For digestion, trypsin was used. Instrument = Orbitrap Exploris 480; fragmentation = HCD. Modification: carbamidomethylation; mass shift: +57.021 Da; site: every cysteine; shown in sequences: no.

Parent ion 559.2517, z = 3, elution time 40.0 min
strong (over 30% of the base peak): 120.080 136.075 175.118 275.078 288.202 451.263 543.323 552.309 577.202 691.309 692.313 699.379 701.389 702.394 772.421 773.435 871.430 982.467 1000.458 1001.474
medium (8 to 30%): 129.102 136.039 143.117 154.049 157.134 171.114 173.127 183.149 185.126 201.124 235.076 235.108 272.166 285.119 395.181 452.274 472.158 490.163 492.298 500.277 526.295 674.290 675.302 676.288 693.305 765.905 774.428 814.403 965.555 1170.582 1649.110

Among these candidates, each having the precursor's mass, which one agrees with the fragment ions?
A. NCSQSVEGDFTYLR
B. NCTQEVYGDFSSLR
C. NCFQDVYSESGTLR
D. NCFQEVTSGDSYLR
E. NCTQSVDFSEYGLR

A, peptide NCSQSVEGDFTYLR. Matches (b and y ions) = 11 for A, 3 for B, 3 for C, 4 for D and 4 for E.

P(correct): 99%
Labelled peaks:
* 120.08 = F immonium
* 136.08 = Y immonium
* 175.12 = y(1)
* 275.08 = b(2)
* 288.20 = y(2)
* 451.26 = y(3)
* 472.16 = b(4)-H2O
* 490.16 = b(4)
* 552.31 = y(4)
* 577.20 = b(5)
* 699.38 = y(5)
* 814.40 = y(6)
* 871.43 = y(7)
* 982.47 = y(8)-H2O
* 1000.46 = y(8)